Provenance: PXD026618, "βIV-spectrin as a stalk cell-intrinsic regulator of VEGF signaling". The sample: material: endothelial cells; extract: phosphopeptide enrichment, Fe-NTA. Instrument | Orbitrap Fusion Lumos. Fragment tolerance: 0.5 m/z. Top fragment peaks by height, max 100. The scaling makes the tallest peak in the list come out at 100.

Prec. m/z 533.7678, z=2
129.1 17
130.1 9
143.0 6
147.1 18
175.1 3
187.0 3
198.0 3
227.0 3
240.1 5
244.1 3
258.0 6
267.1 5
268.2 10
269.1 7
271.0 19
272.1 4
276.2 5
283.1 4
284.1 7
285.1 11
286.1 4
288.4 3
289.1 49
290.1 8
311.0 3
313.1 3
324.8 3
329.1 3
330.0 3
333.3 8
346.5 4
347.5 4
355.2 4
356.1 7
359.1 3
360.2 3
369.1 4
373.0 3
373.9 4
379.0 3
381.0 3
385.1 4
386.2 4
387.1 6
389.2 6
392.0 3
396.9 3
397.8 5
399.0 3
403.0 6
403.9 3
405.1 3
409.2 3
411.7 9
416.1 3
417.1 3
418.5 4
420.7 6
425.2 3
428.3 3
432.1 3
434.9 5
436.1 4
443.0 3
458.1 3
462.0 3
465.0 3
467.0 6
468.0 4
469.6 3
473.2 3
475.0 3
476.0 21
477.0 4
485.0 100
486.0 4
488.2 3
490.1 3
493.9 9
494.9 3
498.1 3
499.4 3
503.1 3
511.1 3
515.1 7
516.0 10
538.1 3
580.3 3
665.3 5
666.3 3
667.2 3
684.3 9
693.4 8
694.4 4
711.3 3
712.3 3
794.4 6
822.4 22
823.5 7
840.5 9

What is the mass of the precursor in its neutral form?
1065.521 Da, i.e. (m/z − 1.00728) × 2.

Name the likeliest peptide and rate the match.
KRPES(ph)LEK (almost certain, 99%)

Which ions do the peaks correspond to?
129.1 is y1-H2O, 147.1 is y1, 268.2 is b2-NH3, 276.2 is y2, 285.1 is b2, 389.2 is y3, 411.7 is b7-H3PO4++, 485.0 is precursor-H3PO4++, 580.3 is b5-H3PO4, 684.3 is y6-H3PO4, 693.4 is b6-H3PO4, 694.4 is b6-H3PO4 M+1, 822.4 is b7-H3PO4, 823.5 is b7-H3PO4 M+1, 840.5 is y7-H3PO4

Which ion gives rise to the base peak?
Peak m/z 485.0 -> precursor-H3PO4++: the whole peptide after loss of phosphoric acid.